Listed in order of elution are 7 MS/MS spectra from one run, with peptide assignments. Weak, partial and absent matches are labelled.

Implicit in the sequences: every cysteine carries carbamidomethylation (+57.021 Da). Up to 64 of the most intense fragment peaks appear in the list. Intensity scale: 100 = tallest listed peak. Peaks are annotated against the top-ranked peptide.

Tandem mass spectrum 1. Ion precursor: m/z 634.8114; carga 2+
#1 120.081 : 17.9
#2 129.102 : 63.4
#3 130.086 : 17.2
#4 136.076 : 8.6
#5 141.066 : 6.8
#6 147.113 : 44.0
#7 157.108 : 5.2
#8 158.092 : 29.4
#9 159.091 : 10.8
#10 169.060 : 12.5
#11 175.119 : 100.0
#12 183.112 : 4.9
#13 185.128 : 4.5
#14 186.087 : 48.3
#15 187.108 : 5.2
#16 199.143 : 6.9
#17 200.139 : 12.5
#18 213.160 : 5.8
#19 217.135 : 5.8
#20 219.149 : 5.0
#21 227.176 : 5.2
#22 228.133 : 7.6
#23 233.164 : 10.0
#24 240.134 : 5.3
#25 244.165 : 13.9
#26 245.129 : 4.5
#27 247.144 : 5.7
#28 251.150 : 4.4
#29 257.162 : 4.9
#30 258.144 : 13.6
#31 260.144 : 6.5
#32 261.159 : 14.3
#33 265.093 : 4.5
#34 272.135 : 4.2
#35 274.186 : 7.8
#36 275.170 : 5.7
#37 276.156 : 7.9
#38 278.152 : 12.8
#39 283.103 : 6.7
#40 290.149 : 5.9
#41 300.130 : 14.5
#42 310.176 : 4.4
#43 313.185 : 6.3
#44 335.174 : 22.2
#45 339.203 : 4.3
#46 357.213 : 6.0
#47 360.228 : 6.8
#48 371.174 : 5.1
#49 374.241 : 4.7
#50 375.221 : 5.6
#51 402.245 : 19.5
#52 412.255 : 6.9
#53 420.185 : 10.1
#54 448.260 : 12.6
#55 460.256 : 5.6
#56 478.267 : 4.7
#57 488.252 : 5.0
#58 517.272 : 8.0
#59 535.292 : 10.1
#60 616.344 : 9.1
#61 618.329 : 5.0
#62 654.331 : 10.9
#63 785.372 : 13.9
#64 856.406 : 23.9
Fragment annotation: 175.119 -> y1 +R, 274.186 -> y2 +V, 402.245 -> y3 +Q, 517.272 -> y4 +D, 654.331 -> y5 +H, 785.372 -> y6 +M, 856.406 -> y7 +A, 186.087 -> b2 +NA, 300.130 -> b3 +N, 157.108 -> y1-18, 257.162 -> y2-17, 169.060 -> b2-17, 283.103 -> b3-17, 158.092 -> a2, 272.135 -> a3
Candidate sequences:
- NANIAMHDQVR (0.99)

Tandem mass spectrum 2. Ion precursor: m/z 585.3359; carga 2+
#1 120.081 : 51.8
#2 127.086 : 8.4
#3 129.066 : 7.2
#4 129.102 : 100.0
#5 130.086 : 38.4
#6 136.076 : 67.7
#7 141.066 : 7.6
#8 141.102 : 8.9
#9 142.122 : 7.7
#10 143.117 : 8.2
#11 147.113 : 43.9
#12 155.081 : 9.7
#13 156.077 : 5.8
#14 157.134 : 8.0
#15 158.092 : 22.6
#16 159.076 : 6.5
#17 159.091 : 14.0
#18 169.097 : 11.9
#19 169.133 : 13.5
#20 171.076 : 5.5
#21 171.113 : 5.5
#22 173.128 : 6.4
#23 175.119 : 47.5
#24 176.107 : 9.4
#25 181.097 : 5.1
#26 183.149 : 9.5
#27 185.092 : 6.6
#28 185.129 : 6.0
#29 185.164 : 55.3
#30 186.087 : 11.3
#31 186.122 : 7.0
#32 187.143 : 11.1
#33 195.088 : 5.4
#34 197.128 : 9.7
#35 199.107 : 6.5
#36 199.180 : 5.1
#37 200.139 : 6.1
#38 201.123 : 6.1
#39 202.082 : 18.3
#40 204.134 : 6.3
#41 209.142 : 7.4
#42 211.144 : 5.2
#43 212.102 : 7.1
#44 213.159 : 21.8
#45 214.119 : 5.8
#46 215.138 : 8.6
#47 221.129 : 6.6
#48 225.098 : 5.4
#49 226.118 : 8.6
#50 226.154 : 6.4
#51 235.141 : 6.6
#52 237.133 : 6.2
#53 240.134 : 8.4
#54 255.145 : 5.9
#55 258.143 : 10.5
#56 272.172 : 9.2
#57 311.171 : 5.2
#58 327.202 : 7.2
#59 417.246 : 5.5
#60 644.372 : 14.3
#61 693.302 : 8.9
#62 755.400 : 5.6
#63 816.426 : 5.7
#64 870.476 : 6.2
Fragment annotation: 147.113 -> y1 +K, 417.246 -> y4 +NGV, 644.372 -> y7 +GGI, 213.159 -> b2 +LV, 327.202 -> b3 +N, 129.102 -> y1-18, 130.086 -> y1-17, 755.400 -> y8-17, 185.164 -> a2
Candidate sequences:
- LVNAQGGINGVK (0.90)

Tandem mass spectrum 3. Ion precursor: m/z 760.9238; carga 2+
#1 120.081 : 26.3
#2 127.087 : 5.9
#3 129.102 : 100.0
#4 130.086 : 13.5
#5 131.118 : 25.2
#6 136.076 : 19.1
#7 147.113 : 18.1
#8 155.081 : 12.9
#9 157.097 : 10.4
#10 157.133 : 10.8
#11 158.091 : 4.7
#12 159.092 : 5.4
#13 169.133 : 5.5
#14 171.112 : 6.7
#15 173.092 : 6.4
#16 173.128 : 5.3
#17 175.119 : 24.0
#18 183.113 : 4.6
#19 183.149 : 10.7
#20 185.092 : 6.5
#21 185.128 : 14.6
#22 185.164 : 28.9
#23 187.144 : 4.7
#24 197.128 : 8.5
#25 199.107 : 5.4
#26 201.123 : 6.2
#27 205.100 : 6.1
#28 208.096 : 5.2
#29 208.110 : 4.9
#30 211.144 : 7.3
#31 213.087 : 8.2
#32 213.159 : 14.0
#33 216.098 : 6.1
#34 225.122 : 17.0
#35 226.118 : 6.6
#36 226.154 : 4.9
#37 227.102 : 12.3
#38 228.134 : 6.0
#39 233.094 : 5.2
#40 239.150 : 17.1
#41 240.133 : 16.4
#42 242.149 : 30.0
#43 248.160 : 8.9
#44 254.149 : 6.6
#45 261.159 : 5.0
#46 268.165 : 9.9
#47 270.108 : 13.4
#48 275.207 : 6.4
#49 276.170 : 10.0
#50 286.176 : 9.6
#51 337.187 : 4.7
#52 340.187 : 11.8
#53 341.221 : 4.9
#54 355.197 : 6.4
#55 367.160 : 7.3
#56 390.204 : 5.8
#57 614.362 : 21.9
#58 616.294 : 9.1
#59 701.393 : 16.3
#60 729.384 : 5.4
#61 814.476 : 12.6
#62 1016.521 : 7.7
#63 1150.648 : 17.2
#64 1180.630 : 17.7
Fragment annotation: 175.119 -> y1 +R, 614.362 -> y6, 701.393 -> y7 +S, 814.476 -> y8 +L, 1180.630 -> y12, 213.159 -> b2 +LV, 341.221 -> b3 +Q, 158.091 -> y1-17, 185.164 -> a2
Candidate sequences:
- LVQPGPDLSPGTLAR (0.90)

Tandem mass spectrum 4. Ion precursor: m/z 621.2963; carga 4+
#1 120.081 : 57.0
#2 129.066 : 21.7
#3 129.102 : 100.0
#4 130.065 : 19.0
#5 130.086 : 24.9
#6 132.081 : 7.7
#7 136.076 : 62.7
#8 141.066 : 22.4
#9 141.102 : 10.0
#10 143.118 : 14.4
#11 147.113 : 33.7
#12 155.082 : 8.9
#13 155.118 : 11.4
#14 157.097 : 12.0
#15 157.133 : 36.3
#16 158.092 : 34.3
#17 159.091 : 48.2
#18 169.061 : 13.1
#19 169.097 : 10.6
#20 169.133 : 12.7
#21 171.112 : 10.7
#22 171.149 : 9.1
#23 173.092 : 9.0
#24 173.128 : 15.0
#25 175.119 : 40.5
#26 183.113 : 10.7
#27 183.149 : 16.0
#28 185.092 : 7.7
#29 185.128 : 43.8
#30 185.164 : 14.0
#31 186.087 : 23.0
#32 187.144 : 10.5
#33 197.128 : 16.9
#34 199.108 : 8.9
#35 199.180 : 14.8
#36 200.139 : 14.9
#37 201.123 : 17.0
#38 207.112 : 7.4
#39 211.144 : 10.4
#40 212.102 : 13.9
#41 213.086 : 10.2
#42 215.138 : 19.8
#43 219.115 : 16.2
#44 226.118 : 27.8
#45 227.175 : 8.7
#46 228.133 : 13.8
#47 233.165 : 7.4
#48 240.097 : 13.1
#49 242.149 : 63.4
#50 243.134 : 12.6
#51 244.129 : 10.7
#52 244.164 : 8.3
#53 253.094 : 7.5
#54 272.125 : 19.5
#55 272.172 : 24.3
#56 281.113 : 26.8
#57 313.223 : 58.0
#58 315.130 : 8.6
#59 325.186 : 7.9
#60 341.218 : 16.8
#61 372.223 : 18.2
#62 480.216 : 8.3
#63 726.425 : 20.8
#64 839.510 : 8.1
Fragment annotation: 147.113 -> y1 +K, 372.223 -> y3 +PQ, 186.087 -> b2 +NA, 315.130 -> b3 +E, 129.102 -> y1-18, 130.086 -> y1-17, 169.061 -> b2-17, 158.092 -> a2, 325.186 -> internal LNP, 136.076 -> imm(Y), 159.091 -> imm(W)
Candidate sequences:
- NAEQPDDKYDWVVAHDLNPQK (0.60)

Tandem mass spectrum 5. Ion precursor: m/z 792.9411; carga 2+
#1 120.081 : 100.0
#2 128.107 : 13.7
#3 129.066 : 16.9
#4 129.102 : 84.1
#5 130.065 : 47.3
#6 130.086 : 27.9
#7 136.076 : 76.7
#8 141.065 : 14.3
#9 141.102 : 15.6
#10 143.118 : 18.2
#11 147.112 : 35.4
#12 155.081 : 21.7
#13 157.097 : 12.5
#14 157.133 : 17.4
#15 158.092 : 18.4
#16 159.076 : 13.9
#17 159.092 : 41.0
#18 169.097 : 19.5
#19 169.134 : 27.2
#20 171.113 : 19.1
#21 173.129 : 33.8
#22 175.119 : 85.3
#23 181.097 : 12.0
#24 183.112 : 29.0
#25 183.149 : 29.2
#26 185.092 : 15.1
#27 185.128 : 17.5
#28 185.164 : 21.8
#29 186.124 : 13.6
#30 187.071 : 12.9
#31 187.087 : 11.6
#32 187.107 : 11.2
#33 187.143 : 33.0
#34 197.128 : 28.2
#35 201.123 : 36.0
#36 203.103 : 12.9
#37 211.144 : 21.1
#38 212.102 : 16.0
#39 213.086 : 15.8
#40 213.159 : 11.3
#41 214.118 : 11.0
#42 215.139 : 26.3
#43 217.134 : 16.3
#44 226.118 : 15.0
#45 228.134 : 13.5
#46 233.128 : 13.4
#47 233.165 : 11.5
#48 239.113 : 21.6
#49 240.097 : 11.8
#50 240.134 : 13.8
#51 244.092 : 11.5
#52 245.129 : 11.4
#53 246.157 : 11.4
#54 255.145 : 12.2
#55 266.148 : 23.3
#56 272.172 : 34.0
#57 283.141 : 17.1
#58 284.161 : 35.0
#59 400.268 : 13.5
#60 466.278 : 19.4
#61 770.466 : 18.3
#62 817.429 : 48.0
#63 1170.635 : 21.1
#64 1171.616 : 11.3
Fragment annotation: 175.119 -> y1 +R, 272.172 -> y2 +P, 400.268 -> y3 +K, 770.466 -> y6 +AWI, 1170.635 -> y10, 201.123 -> b2 +VT, 158.092 -> y1-17, 255.145 -> y2-17, 183.112 -> b2-18, 284.161 -> b3-18, 173.129 -> a2, 159.092 -> imm(W)
Candidate sequences:
- VTTIGDDIAWIKPR (0.90)

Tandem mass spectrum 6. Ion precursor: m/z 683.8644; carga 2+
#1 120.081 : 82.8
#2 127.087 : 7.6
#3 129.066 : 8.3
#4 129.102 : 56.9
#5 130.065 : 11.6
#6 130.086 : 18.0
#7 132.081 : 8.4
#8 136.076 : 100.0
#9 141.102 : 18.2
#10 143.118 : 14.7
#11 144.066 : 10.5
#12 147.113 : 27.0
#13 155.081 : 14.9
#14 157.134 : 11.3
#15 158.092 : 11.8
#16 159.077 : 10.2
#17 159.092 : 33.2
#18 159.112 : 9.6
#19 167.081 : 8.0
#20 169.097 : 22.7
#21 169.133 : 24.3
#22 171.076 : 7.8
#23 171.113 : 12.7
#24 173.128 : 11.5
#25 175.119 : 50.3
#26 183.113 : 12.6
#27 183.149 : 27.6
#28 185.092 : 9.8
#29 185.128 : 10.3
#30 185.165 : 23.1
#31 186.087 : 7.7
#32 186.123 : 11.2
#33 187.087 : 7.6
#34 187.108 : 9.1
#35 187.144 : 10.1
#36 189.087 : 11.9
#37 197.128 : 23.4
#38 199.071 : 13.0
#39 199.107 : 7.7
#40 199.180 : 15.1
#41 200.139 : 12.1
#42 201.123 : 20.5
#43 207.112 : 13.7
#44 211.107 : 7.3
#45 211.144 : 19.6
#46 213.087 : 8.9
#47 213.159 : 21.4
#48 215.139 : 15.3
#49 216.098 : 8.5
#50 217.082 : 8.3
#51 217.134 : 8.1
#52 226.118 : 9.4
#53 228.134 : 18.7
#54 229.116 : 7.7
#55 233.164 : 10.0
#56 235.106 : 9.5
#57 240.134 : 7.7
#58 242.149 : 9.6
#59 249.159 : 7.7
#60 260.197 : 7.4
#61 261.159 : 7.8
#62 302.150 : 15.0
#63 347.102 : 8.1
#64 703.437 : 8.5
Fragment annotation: 147.113 -> y1 +K, 260.197 -> y2 +L, 703.437 -> y7, 217.082 -> b2 +DT, 129.102 -> y1-18, 130.086 -> y1-17, 199.071 -> b2-18, 189.087 -> a2, 136.076 -> imm(Y)
Candidate sequences:
- DTGGYAVALASTLK (0.90)

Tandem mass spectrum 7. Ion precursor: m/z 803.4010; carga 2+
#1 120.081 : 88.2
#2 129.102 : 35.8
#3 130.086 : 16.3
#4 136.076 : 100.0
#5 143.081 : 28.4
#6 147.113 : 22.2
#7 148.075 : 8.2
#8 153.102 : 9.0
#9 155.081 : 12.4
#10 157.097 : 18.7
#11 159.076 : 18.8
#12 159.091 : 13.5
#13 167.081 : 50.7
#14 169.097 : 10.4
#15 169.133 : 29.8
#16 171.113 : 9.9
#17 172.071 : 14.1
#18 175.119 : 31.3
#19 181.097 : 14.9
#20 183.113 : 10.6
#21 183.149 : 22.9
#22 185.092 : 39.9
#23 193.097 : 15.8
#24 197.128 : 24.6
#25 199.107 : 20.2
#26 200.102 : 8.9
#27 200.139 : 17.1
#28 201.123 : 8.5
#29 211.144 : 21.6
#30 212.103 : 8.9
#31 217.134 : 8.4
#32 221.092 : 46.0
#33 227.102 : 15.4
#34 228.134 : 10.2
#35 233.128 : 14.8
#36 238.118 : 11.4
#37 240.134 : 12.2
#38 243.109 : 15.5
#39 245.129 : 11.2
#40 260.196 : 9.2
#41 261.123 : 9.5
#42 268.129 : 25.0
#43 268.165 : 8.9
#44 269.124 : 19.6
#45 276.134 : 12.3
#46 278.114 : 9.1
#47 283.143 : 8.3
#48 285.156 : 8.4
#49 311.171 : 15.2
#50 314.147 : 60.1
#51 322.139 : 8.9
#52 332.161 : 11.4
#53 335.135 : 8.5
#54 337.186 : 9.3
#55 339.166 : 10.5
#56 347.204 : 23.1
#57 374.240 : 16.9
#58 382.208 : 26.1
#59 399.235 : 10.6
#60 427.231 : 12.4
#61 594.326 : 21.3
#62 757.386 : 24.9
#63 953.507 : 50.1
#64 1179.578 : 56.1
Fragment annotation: 147.113 -> y1 +K, 260.196 -> y2 +L, 374.240 -> y3 +N, 594.326 -> y5 +GY, 757.386 -> y6 +Y, 953.507 -> y8 +PV, 221.092 -> b2 +YG, 322.139 -> b3 +T, 129.102 -> y1-18, 130.086 -> y1-17, 193.097 -> a2, 314.147 -> internal PSF-18, 332.161 -> internal PSF, 335.135 -> internal GYN, 120.081 -> imm(F), 136.076 -> imm(Y)
Candidate sequences:
- YGTPSFPVYGYNLK (0.99)

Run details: Experimental condition: organism: wastewater treatment plant microbial community; extract: total protein, tryptic peptides. Protein cleavage by trypsin. Instrument = Q Exactive Plus; fragmentation = HCD.